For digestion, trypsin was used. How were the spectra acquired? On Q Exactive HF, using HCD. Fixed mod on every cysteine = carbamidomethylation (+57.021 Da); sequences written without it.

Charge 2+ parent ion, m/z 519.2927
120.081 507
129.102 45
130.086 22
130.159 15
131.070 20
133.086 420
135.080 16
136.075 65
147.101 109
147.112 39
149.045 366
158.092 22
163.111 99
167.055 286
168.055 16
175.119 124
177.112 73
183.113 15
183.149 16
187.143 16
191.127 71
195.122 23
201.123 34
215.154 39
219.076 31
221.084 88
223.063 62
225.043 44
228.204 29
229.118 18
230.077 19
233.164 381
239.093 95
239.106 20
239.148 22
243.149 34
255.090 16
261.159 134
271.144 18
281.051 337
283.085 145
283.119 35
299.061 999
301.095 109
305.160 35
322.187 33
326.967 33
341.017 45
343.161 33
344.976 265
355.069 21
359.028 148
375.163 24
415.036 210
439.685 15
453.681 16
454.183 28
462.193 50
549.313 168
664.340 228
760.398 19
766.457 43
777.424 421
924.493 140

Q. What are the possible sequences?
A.
#1 LFIDNIFR, 0.99

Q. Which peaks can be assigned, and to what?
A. 175.119: y(1), 322.187: y(2), 549.313: y(4), 664.340: y(5), 777.424: y(6), 924.493: y(7), 261.159: b(2), 158.092: y(1)-NH3, 305.160: y(2)-NH3, 760.398: y(6)-NH3, 243.149: b(2)-H2O, 233.164: a(2), 343.161: IDN internal, 120.081: imm F

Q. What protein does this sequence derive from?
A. ATP synthase F(1) complex subunit beta, mitochondrial (ATP5F1B, P06576), residues 303 to 310.

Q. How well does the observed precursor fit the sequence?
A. Theory gives m/z 519.2926; the error is then +0.3 ppm.